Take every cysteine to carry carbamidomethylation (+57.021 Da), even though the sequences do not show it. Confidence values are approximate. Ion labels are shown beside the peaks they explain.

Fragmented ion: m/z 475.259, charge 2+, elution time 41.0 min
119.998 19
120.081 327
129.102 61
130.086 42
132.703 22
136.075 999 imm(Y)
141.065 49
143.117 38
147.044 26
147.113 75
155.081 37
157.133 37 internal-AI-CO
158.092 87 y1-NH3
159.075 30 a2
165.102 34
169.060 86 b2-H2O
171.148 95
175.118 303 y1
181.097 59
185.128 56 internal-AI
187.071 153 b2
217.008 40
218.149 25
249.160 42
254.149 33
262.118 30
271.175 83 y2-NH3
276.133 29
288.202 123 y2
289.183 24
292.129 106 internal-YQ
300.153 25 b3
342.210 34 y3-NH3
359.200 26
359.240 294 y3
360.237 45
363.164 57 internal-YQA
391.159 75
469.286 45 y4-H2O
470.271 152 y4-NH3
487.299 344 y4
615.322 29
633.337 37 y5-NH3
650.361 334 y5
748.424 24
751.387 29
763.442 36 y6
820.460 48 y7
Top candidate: EGLYQAIR (99%)
Modifications: none
Molecular formula: C42H68N12O13
Bonds covered: 7 of 7
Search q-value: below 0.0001
Protein: Isoleucine--tRNA ligase (ileS, B4F2T5)
Protein positions: 35-42
Protein's organism: Proteus mirabilis
Measured neutral mass: 948.503 Da

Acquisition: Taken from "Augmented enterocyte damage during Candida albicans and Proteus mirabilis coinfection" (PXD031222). The study's record names Candida albicans and Proteus mirabilis HI4320. Sample details: strain: HI4320; medium: KBM cell culture medium; treatment: none (unconditioned medium); time: 5 h. The digesting enzyme was trypsin. MS instrument: Q Exactive HF.